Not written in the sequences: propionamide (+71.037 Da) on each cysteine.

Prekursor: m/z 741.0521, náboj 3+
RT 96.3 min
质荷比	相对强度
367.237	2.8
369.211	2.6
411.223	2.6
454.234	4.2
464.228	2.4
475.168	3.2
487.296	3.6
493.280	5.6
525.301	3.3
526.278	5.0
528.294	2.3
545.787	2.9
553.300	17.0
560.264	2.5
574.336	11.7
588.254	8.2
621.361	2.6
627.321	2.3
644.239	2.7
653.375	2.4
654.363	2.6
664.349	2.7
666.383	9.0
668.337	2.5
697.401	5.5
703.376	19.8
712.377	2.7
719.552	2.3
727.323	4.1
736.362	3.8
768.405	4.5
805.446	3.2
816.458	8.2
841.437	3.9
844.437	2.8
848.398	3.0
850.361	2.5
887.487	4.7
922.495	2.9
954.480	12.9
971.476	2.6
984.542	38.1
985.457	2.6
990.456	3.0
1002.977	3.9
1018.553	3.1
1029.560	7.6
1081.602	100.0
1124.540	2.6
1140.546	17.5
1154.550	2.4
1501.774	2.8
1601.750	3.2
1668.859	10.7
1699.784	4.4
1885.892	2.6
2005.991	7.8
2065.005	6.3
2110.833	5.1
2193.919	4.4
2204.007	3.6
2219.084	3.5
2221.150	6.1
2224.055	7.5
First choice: GEPLGVICNWPPALESALQR - 0.99
Calculated mass: 2220.1361 Da
Mass error: -0.7 ppm
Intensity explained: 62%
Cleavages seen: 11 of 19
Protein match: Disco-interacting protein 2 homolog B (DIP2B, Q9P265)
Taxon: Homo sapiens
Precursor neutral mass: 2220.134 Da
Stretches of unproven order: G1-G5, C8-N9, A17-R20
Interpreted peaks:
ion	m/z
int PLGV	367.24
int PALE	411.22
b5	454.23
y4	487.30
a6	525.30
b6	553.30
y5	574.34
int PLGVIC	654.36
b7	666.38
y6	703.38
y7	816.46
y8	887.49
b9	954.48
y9	984.54
y10	1081.60
b10	1140.55
b14-NH3	1501.77
y14	1668.86
precursor	2221.15

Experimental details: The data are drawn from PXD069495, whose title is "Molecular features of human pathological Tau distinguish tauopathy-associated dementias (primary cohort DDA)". Sample source (organism): Homo sapiens. Experimental condition: material: cerebral cortex; clinical group: chronic traumatic encephalopathy; extract: sarkosyl-insoluble fraction. The proteins underwent trypsin digestion. Note that the instrument was timsTOF Pro.